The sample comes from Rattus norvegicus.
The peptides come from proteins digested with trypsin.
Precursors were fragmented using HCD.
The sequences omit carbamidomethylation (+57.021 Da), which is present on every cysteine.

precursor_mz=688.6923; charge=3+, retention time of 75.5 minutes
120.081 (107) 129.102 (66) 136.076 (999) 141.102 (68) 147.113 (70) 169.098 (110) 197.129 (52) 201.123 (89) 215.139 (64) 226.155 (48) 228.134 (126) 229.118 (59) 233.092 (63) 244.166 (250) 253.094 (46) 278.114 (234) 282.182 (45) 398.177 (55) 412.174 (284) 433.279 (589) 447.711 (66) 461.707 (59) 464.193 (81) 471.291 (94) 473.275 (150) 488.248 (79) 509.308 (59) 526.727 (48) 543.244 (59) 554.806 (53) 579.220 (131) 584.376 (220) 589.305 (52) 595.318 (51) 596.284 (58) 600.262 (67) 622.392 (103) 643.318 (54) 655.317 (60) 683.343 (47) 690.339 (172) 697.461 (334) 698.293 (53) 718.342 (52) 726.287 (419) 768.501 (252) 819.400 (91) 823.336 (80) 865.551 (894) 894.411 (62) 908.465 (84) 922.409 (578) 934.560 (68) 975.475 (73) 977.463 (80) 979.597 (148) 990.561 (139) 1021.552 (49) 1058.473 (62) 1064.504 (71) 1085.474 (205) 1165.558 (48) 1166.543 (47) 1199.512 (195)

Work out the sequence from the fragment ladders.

For the precursor at m/z 688.6923 in charge state 3+, the neutral mass is 2063.055 Da.

y series read C-terminus first; origin at water plus a proton (19.018):
y1 147.113: +128.095 = K
y2 244.166: +97.053 = P
y4 471.291: +227.125 = possibly A + R, or L/I + N, or Q + V (order not shown)
y5 584.376: +113.085 = L/I
y6 697.461: +113.085 = L/I
y7 768.501: +71.040 = A
y8 865.551: +97.050 = P
y9 979.597: +114.046 = N
Intact peptide (MH+) less the final y ion: 1084.47 = residues not identified by this step

b ladder as read from the N-terminus, with a proton (1.007) as the base:
b ion 464.193: +463.186 = residues not identified by this step
b ion 579.220: +115.027 = D
b ion 726.287: +147.067 = F
b ion 823.336: +97.049 = P
b ion 922.409: +99.073 = V
b ion 1085.474: +163.065 = Y
b ion 1199.512: +114.038 = N

The steps fix <463.186>DFPVYNPALL<227.125>PK, where a mass stands for residues that they leave open. Read L as L or I.

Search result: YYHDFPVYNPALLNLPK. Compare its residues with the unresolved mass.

- YYH: calculated 463.186, observed 463.186
- NL: calculated 227.127, observed 227.125
The whole peptide comes to 2063.052 Da, against 2063.055 measured.

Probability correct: 99%
Matched peaks:
120.081	immonium F
129.102	y1-H2O+
136.076	immonium Y
141.102	int PA-CO
147.113	y1+
169.098	int PA
197.129	int PV
226.155	y2-H2O+
228.134	int LN
244.166	y2+
253.094	int HD
278.114	int YN
282.182	int PAL
412.174	b6++
433.279	y8++
461.707	b7++
464.193	b3+
471.291	y4+
509.308	int PALLN
543.244	b8++
579.220	b4+
584.376	y5+
600.262	b9++
622.392	int PALLNL
697.461	y6+
698.293	a5+
726.287	b5+
768.501	y7+
823.336	b6+
865.551	y8+
894.411	a7+
922.409	b7+
979.597	y9+
1085.474	b8+
1199.512	b9+